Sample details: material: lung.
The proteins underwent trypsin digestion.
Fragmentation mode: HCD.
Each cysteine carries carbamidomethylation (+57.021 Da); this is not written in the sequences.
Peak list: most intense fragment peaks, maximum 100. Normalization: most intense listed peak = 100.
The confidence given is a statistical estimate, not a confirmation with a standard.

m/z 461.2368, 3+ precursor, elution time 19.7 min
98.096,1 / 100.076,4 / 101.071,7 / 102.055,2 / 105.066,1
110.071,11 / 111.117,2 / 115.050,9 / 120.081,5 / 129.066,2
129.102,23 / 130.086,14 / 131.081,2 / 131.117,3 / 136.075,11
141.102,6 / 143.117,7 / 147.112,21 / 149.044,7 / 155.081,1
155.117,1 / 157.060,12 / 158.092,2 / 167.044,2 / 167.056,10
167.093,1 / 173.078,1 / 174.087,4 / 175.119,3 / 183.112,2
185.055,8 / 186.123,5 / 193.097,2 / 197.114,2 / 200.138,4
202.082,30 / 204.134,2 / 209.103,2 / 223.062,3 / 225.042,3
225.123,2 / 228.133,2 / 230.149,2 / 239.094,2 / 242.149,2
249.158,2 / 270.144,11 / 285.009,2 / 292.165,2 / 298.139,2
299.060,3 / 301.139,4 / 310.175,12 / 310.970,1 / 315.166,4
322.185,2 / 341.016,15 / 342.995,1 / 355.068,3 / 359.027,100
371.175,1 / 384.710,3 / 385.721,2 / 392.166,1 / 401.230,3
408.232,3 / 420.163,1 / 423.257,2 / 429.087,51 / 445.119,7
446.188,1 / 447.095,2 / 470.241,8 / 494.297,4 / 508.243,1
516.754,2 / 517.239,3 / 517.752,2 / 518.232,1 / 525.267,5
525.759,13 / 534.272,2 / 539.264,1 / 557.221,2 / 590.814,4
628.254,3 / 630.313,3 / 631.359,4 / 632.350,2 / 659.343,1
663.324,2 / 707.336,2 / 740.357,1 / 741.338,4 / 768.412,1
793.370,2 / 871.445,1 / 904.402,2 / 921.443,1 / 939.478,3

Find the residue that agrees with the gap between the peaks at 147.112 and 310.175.
The gap is 163.063, which matches tyrosine (Y), residue mass 163.063.

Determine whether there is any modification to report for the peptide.
No modification to report.

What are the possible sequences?
SNIQGNHHALYK - almost certain, 99%

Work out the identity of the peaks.
y1 +K (147.11), y2 +Y (310.18), y3 +L (423.26), y4 +A (494.30), y5 +H (631.36), y6 +H (768.41), y6^2 (384.71), y8 +GN (939.48), y8^2 (470.24), y9^2 +Q (534.27), y10^2 +I (590.81), b2 +SN (202.08), b3 +I (315.17), y1-18 (129.10), y1-17 (130.09), y2-18 (292.17), y9-17^2 (525.76), b2-17 (185.06), b3-17 (298.14), a2 (174.09), HAL internal (322.19), GNHH internal (446.19), immonium Q (101.07), immonium H (110.07), immonium Y (136.08)

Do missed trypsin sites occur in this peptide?
None were missed.

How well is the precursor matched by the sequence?
Compared with the calculated m/z (461.2372), the error amounts to -0.9 ppm.